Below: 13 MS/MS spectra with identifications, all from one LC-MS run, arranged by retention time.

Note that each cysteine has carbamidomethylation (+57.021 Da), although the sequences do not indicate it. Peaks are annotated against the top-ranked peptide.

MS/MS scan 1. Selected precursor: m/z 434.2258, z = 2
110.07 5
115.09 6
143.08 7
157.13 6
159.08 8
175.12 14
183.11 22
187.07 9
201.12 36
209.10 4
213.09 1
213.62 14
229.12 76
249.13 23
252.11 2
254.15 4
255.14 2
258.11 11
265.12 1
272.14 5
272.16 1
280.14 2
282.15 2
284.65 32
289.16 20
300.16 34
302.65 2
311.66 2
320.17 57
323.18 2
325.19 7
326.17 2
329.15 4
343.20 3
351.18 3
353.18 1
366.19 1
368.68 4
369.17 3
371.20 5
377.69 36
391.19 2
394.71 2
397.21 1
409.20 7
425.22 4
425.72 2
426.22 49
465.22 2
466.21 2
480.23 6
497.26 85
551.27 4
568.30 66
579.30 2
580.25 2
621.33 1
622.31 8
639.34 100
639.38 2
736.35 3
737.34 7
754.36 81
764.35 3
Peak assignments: Imm-H 110.07; AA-CO internal 115.09; AA internal 143.08; DA-CO internal 159.08; y(1) 175.12; DA internal 187.07; a(2) 201.12; AH internal 209.10; b(2) 229.12; y(4) 2+ 249.13; HN internal 252.11; DAA internal 258.11; y(2)-NH3 272.14; a(3) 272.16; AAH internal 280.14; b(3)-H2O 282.15; y(5) 2+ 284.65; y(2) 289.16; b(3) 300.16; y(6)-NH3 2+ 311.66; y(6) 2+ 320.17; DAAA internal 329.15; a(4) 343.20; AAAH internal 351.18; b(4)-H2O 353.18; y(7)-H2O 2+ 368.68; y(7)-NH3 2+ 369.17; b(4) 371.20; y(7) 2+ 377.69; y(3)-NH3 409.20; precursor-H2O 2+ 425.22; precursor-NH3 2+ 425.72; y(3) 426.22; y(4)-NH3 480.23; y(4) 497.26; y(5)-NH3 551.27; y(5) 568.30; b(6) 579.30; y(6)-NH3 622.31; y(6) 639.34; y(7)-H2O 736.35; y(7)-NH3 737.34; y(7) 754.36
Match: LDAAAHNR 0.99
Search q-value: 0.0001
Order not shown by the fragments: none

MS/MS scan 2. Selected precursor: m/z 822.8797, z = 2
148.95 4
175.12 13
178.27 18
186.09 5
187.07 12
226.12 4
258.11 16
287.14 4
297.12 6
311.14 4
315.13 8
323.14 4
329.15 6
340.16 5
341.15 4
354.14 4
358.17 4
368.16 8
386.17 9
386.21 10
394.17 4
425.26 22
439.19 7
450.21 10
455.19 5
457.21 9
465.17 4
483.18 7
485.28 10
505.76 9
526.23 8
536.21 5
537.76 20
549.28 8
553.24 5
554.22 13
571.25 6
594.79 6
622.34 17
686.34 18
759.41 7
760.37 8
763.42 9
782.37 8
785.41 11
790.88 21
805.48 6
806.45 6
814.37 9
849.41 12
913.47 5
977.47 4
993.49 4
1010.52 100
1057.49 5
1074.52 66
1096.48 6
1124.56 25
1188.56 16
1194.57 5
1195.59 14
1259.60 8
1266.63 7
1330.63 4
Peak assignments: y(1) 175.12; b(3) 186.09; AGE internal 258.11; a(4) 287.14; b(4)-H2O 297.12; b(4) 315.13; AGEA internal 329.15; NPQ internal 340.16; a(5) 358.17; b(5)-H2O 368.16; b(5) 386.17; y(3)-CH4SO 386.21; b(6)-H2O 439.19; y(3) 450.21; b(6) 457.21; y(4)-CH4SO 485.28; y(8)-CH4SO 2+ 505.76; y(8) 2+ 537.76; y(4) 549.28; b(7)-H2O 553.24; b(7)-NH3 554.22; b(7) 571.25; y(9) 2+ 594.79; y(5)-CH4SO 622.34; y(5) 686.34; y(6)-CH4SO 785.41; precursor-CH4SO 2+ 790.88; precursor-NH3 2+ 814.37; y(6) 849.41; y(7)-CH4SO 913.47; y(7) 977.47; y(8)-CH4SO 1010.52; y(8)-NH3 1057.49; y(8) 1074.52; b(11) 1096.48; y(9)-CH4SO 1124.56; y(9) 1188.56; y(10) 1259.60; y(11)-CH4SO 1266.63; y(11) 1330.63
Match: GAGEAANPQYHVQM[Oxidation]R 0.99
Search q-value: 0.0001
Order not shown by the fragments: G1-G3, Q13-M14

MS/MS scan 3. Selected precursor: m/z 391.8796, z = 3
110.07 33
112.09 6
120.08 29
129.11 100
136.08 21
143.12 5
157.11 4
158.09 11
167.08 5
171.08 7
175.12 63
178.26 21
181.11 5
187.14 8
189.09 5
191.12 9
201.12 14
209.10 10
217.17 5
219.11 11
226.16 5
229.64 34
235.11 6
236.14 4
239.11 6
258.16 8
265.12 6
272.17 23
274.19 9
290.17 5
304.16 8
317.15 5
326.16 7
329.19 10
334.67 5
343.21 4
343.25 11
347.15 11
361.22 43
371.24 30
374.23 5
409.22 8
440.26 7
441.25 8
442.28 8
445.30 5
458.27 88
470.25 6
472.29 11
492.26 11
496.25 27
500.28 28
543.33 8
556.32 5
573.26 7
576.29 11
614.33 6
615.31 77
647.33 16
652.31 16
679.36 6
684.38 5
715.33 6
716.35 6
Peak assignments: Imm-R-NH3 112.09; y(1)-H2O 157.11; y(1)-NH3 158.09; y(1) 175.12; y(4) 2+ 229.64; b(2) 258.16; y(2) 274.19; y(3)-H2O 343.21; a(3) 343.25; y(3) 361.22; b(3) 371.24; y(4)-H2O 440.26; y(4)-NH3 441.25; y(4) 458.27; a(4) 472.29; b(4) 500.28; b(5) 615.31; b(6) 716.35
Match: RTLEDTPSVR 0.99
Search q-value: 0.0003
Order not shown by the fragments: R1-T2

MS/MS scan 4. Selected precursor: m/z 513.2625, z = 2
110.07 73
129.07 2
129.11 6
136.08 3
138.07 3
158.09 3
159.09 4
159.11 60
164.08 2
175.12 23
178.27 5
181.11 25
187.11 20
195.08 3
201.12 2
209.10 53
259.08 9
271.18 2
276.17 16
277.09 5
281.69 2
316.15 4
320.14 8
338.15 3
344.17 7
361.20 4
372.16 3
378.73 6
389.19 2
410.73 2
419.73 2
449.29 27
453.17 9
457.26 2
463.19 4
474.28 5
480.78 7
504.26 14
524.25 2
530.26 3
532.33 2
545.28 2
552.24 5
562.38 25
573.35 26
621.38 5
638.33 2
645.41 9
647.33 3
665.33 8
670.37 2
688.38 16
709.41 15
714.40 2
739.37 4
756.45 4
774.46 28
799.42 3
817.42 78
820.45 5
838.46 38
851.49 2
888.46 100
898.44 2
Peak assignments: Imm-H 110.07; y(1)-NH3 158.09; Imm-W 159.09; y(1) 175.12; a(2) 181.11; b(2) 209.10; b(3)-H2O 320.14; b(3) 338.15; y(2)-NH3 344.17; y(2) 361.20; b(4) 453.17; y(3)-NH3 457.26; y(3) 474.28; precursor-H2O 2+ 504.26; a(5) 524.25; b(5) 552.24; y(4) 573.35; b(6) 665.33; y(5)-H2O 670.37; y(5) 688.38; y(6)-H2O 799.42; y(6) 817.42; y(7) 888.46
Match: HAEDVLWR 0.99
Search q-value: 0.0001
Order not shown by the fragments: none

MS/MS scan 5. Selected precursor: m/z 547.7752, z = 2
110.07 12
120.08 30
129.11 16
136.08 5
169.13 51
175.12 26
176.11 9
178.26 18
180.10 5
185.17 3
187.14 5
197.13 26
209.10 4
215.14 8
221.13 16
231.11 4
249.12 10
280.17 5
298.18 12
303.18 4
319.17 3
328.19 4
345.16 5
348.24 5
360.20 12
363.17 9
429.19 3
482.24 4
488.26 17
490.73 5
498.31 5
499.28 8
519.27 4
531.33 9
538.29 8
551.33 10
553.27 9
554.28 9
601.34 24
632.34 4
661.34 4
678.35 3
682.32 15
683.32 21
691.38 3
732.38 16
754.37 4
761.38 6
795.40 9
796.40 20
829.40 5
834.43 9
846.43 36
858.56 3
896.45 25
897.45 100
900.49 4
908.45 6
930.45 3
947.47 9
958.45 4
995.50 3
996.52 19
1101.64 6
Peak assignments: Imm-F 120.08; y(1) 175.12; a(2) 221.13; b(2)-H2O 231.11; b(2) 249.12; y(2) 303.18; b(3)-H2O 345.16; y(3) 360.20; b(3) 363.17; y(4) 488.26; y(5) 601.34; y(6) 732.38; y(7)-NH3 829.40; y(7) 846.43; y(8)-NH3 930.45; y(8) 947.47
Match: FTNMLQGQR 0.99
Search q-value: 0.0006
Order not shown by the fragments: none

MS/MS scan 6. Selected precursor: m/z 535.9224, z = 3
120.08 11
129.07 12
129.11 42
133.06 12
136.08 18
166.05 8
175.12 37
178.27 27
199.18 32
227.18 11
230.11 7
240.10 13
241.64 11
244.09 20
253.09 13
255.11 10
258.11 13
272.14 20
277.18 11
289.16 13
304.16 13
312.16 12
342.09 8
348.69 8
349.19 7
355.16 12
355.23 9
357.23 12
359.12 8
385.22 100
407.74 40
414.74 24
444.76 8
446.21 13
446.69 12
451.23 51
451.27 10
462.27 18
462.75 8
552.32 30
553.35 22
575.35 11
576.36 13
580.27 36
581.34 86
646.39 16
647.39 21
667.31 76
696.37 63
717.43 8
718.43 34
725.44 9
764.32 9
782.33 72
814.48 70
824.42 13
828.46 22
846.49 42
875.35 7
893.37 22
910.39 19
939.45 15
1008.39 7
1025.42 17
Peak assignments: Imm-F 120.08; y(1) 175.12; b(4) 2+ 241.64; DQ internal 244.09; b(2)-NH3 255.11; b(2) 272.14; y(2) 304.16; PVD internal 312.16; b(6) 2+ 348.69; a(3) 357.23; DQD internal 359.12; b(3) 385.22; y(7)-H2O 2+ 446.69; y(3) 451.23; a(5) 553.35; y(4) 580.27; b(5) 581.34; y(5) 667.31; b(6) 696.37; y(6)-H2O 764.32; y(6) 782.33; b(7) 824.42; y(7)-NH3 893.37; y(7) 910.39; b(8) 939.45; y(8)-NH3 1008.39; y(8) 1025.42
Match: DRIPVDQDSEFER 0.99
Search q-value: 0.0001
Order not shown by the fragments: D1-R2

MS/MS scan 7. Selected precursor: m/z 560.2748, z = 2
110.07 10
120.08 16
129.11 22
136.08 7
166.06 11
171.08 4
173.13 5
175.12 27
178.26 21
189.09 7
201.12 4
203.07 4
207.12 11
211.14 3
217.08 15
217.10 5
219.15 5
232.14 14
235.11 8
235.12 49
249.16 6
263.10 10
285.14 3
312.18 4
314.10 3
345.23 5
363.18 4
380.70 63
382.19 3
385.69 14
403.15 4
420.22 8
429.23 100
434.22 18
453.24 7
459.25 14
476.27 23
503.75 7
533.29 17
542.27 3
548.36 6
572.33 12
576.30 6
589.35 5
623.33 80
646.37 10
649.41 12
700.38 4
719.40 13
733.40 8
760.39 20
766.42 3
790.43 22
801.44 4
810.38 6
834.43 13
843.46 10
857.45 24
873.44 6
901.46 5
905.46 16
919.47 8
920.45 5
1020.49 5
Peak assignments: Imm-H 110.07; Imm-F 120.08; y(1) 175.12; PH-CO internal 207.12; a(2) 235.11; PH internal 235.12; b(2) 263.10; HF internal 285.14; y(3) 345.23; y(6) 2+ 380.70; PHF internal 382.19; y(7) 2+ 429.23; y(4) 476.27; y(5) 623.33; y(6) 760.39; y(7) 857.45
Match: FDPHFMAVR 0.99
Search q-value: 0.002
Order not shown by the fragments: F1-D2, A7-V8
Probable co-eluting peptide: TDADFIFHR [z=2] - b(2) 217.08; y(2) 312.18; b(4) 403.15; y(3) 459.25; y(4) 572.33; y(5) 719.40; y(6) 834.43; y(7) 905.46; y(8) 1020.49

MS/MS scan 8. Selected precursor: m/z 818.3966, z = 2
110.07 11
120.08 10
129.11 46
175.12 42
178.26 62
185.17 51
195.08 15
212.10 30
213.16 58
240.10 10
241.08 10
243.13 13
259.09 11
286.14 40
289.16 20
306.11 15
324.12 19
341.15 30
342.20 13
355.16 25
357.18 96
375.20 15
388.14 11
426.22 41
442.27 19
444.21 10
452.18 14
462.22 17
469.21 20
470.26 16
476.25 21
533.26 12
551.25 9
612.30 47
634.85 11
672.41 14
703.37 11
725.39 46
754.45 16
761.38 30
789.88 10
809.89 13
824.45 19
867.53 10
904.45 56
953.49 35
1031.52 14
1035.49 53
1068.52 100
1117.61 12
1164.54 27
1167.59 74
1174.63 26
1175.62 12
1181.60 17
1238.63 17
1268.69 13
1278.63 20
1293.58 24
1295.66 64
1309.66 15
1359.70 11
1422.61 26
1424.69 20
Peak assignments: Imm-H 110.07; y(1) 175.12; VL-CO internal 185.17; b(2)-NH3 195.08; b(2) 212.10; VL internal 213.16; y(2) 289.16; b(3)-NH3 324.12; b(3) 341.15; EVL internal 342.20; PEQ internal 355.16; EQV internal 357.18; y(3) 426.22; b(4)-NH3 452.18; b(4) 469.21; b(5)-NH3 551.25; y(4) 612.30; y(5) 725.39; y(12) 2+ 761.38; precursor-NH3 2+ 809.89; y(6) 824.45; y(7) 953.49; y(8) 1068.52; y(9) 1167.59; y(10)-NH3 1278.63; y(10) 1295.66; y(11) 1424.69
Match: NPEQVDEVLWHNR 0.99
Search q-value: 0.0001
Order not shown by the fragments: none

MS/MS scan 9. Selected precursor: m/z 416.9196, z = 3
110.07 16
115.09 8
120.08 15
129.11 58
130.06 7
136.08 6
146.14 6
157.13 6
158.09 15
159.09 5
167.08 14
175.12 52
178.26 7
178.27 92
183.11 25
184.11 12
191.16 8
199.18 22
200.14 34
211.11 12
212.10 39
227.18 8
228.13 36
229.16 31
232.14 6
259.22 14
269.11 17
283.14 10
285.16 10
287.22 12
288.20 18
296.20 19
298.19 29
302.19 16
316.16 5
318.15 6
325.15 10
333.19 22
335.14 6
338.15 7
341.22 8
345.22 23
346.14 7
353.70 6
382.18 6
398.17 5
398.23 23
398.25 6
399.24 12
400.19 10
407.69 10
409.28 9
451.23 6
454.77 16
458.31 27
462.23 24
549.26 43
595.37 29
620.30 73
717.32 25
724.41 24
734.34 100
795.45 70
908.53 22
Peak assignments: Imm-H 110.07; y(1)-NH3 158.09; y(1) 175.12; a(2) 200.14; b(2)-NH3 211.11; b(2) 228.13; y(2) 288.20; y(5) 2+ 298.19; AEH internal 338.15; b(3) 341.22; y(3) 345.22; y(6)-H2O 2+ 353.70; y(7) 2+ 398.23; IAEH internal 451.23; y(8) 2+ 454.77; y(4) 458.31; y(5) 595.37; y(6) 724.41; y(7) 795.45; y(8) 908.53
Match: LNLIAEHLGLR 0.99
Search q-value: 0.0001
Order not shown by the fragments: L1-N2

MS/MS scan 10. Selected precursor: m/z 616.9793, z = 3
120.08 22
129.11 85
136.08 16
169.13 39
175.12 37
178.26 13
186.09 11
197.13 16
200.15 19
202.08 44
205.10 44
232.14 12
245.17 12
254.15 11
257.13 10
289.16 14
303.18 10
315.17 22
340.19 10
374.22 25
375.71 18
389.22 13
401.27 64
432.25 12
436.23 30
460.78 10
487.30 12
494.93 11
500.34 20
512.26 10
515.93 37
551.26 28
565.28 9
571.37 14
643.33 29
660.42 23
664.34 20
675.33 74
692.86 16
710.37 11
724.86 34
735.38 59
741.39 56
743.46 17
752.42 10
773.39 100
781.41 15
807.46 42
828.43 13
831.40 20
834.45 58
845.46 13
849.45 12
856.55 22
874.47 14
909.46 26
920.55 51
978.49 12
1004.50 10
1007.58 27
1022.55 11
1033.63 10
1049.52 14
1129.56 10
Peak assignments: Imm-F 120.08; Imm-Y 136.08; y(1) 175.12; b(2) 205.10; GVP internal 254.15; y(15) 3+ 515.93; y(11) 2+ 565.28; y(13)-CH4SO 2+ 643.33; y(13) 2+ 675.33; y(14)-CH4SO 2+ 692.86; y(6) 710.37; y(14) 2+ 724.86; y(15)-CH4SO 2+ 741.39; y(15) 2+ 773.39; y(7) 781.41; y(11) 1129.56
Match: FGVPVGYGGPHAAFM[Oxidation]AVR 0.90
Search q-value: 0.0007
Order not shown by the fragments: F1-G2, G6-Y7, G8-H11, A13-V17

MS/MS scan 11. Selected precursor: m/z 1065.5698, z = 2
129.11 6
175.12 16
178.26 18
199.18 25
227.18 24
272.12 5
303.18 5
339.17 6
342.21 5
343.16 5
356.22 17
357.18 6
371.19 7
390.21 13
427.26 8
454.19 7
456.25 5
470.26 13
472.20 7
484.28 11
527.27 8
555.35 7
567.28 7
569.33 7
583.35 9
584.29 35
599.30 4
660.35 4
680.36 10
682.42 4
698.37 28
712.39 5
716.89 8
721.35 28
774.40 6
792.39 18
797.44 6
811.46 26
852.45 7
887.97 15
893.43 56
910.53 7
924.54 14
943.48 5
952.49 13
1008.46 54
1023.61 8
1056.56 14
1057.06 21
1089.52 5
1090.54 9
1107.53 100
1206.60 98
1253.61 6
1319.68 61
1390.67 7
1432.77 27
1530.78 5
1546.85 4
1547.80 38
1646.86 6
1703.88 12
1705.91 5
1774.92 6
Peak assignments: y(1) 175.12; a(2) 199.18; b(2) 227.18; GVD internal 272.12; y(2) 303.18; DLL internal 342.21; AGVD internal 343.16; b(3) 356.22; EAGV internal 357.18; IEAG internal 371.19; y(3) 390.21; b(4) 427.26; b(5) 484.28; y(4) 527.27; a(6) 555.35; b(6) 583.35; y(5) 584.29; y(12) 2+ 660.35; b(7)-H2O 680.36; b(7) 698.37; y(13) 2+ 716.89; y(6) 721.35; y(14) 2+ 774.40; y(7) 792.39; b(8) 811.46; y(16) 2+ 852.45; y(17) 2+ 887.97; y(8) 893.43; b(9) 924.54; y(18)-H2O 2+ 943.48; y(18) 2+ 952.49; y(9) 1008.46; b(10) 1023.61; precursor-H2O 2+ 1056.56; precursor-NH3 2+ 1057.06; y(10)-H2O 1089.52; y(10) 1107.53; y(11) 1206.60; y(12) 1319.68; y(13) 1432.77; y(14)-NH3 1530.78; b(15) 1546.85; y(14) 1547.80; y(15) 1646.86; y(16) 1703.88; y(17) 1774.92
Match: LIEAGVDLLVVDTAHGHSQR 0.99
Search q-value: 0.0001
Order not shown by the fragments: none

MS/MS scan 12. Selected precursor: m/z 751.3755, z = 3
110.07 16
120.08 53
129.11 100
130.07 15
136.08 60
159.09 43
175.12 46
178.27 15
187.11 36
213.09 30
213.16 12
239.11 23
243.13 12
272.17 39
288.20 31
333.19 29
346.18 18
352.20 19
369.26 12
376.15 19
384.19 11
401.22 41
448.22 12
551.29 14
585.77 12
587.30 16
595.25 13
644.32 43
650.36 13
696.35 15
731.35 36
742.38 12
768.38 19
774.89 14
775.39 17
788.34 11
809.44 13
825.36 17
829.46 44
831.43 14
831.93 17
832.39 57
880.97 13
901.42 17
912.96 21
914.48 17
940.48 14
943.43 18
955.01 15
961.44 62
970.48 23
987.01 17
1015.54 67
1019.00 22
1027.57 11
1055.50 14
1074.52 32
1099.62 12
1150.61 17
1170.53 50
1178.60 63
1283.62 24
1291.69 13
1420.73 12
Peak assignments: Imm-Y 136.08; Imm-W 159.09; y(1) 175.12; IE internal 243.13; y(3)-NH3 384.19; y(3) 401.22; y(4) 587.30; y(5) 644.32; y(6) 731.35; b(7) 829.46; y(7) 832.39; y(8)-H2O 943.43; y(8) 961.44; b(8) 1015.54; y(9) 1074.52; a(9) 1150.61; b(9) 1178.60; b(10) 1291.69; b(11) 1420.73
Match: YAVRPIEWYLETSGWPER 0.99
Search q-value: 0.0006
Order not shown by the fragments: Y1-E7, P16-E17

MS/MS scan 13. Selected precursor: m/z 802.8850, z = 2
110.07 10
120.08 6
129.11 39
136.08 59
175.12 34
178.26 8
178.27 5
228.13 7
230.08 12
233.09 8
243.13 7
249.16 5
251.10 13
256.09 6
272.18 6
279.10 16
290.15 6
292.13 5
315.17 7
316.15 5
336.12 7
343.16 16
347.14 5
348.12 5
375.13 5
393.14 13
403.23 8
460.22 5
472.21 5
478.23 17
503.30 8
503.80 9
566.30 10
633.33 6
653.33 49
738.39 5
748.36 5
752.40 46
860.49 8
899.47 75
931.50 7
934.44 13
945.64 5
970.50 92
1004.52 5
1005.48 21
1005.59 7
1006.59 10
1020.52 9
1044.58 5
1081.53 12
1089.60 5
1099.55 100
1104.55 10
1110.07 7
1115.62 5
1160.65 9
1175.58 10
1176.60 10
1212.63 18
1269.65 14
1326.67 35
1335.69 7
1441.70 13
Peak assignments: Imm-F 120.08; Imm-Y 136.08; y(1) 175.12; GGL internal 228.13; DGG internal 230.08; LE internal 243.13; a(2) 251.10; b(2) 279.10; y(2) 290.15; b(3) 336.12; DGGL internal 343.16; b(4)-H2O 375.13; b(4) 393.14; y(3) 403.23; y(4) 566.30; y(5) 653.33; y(6) 752.40; y(7) 899.47; b(9)-H2O 934.44; y(8) 970.50; y(9)-H2O 1081.53; y(9) 1099.55; y(10) 1212.63; y(11) 1269.65; y(12) 1326.67; y(13) 1441.70
Match: YDGGLEAFVSYLDR 0.99
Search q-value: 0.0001
Order not shown by the fragments: none

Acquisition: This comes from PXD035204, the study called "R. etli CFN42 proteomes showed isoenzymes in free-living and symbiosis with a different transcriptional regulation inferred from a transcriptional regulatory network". The sample is from Rhizobium etli CFN 42. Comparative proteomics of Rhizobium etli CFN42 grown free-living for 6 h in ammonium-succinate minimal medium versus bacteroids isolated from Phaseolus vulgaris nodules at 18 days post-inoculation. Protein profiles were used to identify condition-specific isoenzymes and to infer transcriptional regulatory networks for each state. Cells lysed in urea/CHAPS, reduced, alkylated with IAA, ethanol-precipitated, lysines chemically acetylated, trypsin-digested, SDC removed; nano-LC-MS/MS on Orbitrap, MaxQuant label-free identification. Sample details: strain: CFN42; material: free-living cells; setting: free-living culture; time: 6 h growth; medium: minimal medium with ammonium chloride and succinate. Enzyme used for proteolysis: trypsin. Which instrument and fragmentation? LTQ and HCD.